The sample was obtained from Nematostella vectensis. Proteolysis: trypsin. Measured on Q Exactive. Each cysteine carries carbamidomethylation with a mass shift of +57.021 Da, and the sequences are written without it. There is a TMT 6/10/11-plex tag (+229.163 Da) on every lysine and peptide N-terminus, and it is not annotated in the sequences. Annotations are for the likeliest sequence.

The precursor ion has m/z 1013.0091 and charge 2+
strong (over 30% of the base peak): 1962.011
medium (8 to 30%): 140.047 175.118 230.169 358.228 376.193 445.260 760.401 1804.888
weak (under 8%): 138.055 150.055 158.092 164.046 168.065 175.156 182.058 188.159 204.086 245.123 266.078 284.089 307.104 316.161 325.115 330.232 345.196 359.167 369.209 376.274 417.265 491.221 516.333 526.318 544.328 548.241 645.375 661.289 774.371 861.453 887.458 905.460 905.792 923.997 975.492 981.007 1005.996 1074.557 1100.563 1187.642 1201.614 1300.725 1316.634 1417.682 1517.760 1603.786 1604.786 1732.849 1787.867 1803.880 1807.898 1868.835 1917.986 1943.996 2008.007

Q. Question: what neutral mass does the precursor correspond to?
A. That works out to 2024.004 Da: (m/z − 1.00728) × 2.

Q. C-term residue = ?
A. That is arginine (R).

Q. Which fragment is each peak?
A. 175.118 is y1 +R; 376.193 is y3 +NS; 491.221 is y4 +D; 358.228 is b1 +Q; 445.260 is b2 +S; 544.328 is b3 +V; 645.375 is b4 +T; 760.401 is b5 +D; 861.453 is b6 +T; 975.492 is b7 +N; 1074.557 is b8 +V; 1187.642 is b9 +I; 1300.725 is b10 +L; 158.092 is y1-NH3; 245.123 is y2-NH3; 359.167 is y3-NH3; 661.289 is y6-CH4SO; 774.371 is y7-CH4SO; 887.458 is y8-CH4SO; 1100.563 is y10-CH4SO; 1201.614 is y11-CH4SO; 1316.634 is y12-CH4SO; 1417.682 is y13-CH4SO; 1603.786 is y15-CH4SO; 526.318 is b3-H2O; 1517.760 is b12-NH3; 330.232 is a1; 417.265 is a2; 516.333 is a3; 981.007 is precursor-CH4SO²⁺; 230.169 is tag ion

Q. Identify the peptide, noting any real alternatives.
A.
1. QSVTDTNVILSM[Oxidation]DNSR (confidence 99%)

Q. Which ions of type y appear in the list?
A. y1, y3 and y4.